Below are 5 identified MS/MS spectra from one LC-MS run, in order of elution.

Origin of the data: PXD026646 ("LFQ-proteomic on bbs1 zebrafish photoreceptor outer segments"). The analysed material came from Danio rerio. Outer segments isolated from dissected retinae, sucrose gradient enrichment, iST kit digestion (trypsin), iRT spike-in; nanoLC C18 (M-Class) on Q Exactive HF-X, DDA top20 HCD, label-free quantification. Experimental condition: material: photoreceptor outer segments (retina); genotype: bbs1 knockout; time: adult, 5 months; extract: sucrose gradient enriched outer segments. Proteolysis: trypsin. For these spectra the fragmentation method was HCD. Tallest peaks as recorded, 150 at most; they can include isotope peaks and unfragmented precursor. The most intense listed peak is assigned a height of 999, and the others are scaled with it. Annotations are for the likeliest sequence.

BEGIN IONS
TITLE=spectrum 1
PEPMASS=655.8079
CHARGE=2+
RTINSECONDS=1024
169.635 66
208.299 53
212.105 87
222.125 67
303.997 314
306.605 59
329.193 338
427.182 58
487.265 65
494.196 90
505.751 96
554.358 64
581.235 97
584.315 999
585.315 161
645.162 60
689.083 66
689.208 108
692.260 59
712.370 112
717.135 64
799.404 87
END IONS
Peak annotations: [(212.105, "int. PN"), (329.193, "y3"), (487.265, "y5"), (494.196, "b6-H2O"), (505.751, "y10²⁺"), (581.235, "b7-H2O"), (584.315, "y6"), (585.315, "y6+i"), (712.370, "y7"), (799.404, "y8")]
Putative IDs:
#1 EGGGPNSQPGTPGR (0.90)
Monoisotopic mass: 1309.6011 Da
Explained intensity: 67%
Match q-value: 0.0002
Organism: Danio rerio
Neutral mass: 1309.601 Da

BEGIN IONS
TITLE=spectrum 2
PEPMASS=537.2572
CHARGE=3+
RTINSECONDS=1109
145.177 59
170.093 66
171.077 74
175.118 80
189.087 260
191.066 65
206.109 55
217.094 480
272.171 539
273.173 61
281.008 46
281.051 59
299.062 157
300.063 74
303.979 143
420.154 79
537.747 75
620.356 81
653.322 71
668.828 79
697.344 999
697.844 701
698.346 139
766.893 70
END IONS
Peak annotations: [(175.118, "y1"), (189.087, "a2"), (272.171, "y2"), (273.173, "y2+i"), (620.356, "y6"), (668.828, "y13²⁺"), (697.344, "y14²⁺"), (697.844, "y14²⁺+i"), (698.346, "y14²⁺+2i")]
Putative IDs:
#1 SEGGSEASREPPPGPR (0.90)
Monoisotopic mass: 1608.7492 Da
Explained intensity: 65%
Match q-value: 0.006
Organism: Danio rerio
Neutral mass: 1608.750 Da

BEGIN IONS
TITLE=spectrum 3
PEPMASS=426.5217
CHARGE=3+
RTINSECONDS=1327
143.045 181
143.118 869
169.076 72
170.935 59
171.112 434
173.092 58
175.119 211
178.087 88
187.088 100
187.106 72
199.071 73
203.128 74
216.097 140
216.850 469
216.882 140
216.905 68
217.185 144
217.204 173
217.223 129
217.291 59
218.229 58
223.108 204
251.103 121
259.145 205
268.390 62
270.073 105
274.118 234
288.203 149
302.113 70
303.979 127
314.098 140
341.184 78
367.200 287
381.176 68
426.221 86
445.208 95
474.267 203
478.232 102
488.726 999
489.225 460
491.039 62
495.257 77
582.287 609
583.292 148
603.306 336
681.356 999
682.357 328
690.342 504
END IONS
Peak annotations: [(175.119, "y1"), (259.145, "y4²⁺"), (274.118, "a2"), (302.113, "b2"), (381.176, "y6²⁺"), (445.208, "y7²⁺"), (488.726, "y8²⁺"), (489.225, "y8²⁺+i")]
Putative IDs:
#1 DWSQEDARDR (0.99)
Monoisotopic mass: 1276.5432 Da
Explained intensity: 22%
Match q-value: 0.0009
Organism: Danio rerio
Neutral mass: 1276.543 Da

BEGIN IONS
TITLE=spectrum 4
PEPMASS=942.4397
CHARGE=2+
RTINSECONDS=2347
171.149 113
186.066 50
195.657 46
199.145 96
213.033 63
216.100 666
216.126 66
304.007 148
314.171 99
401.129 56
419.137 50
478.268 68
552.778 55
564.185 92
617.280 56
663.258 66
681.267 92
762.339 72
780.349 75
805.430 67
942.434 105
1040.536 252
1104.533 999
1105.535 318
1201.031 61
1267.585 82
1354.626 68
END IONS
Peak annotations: [(171.149, "a2"), (199.145, "b2"), (314.171, "b3"), (478.268, "y4"), (552.778, "y10²⁺"), (617.280, "b6"), (762.339, "b7-H2O"), (780.349, "b7"), (805.430, "y7"), (942.434, "p²⁺"), (1040.536, "y10-CH4SO"), (1104.533, "y10"), (1105.535, "y10+i"), (1267.585, "y11"), (1354.626, "y12")]
Putative IDs:
#1 VVDTDSYPSDQAQLM[+15.9949]AK (0.90)
Monoisotopic mass: 1882.8619 Da
Explained intensity: 63%
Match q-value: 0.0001
Organism: Danio rerio
Neutral mass: 1882.865 Da

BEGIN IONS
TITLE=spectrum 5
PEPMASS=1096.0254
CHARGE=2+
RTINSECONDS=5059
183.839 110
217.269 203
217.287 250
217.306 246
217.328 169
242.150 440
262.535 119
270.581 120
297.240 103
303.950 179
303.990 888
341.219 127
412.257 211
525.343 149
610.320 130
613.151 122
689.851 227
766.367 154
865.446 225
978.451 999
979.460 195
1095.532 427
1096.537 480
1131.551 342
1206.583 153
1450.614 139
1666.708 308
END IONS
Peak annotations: [(242.150, "b2"), (341.219, "b3"), (412.257, "b4"), (525.343, "b5"), (766.367, "y6"), (978.451, "y8"), (979.460, "y8+i"), (1206.583, "y10"), (1450.614, "y12"), (1666.708, "y14")]
Putative IDs:
#1 LQVALSEDEDIPDAYLRED (0.90)
Monoisotopic mass: 2190.0328 Da
Explained intensity: 40%
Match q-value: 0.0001
Organism: Danio rerio
Neutral mass: 2190.036 Da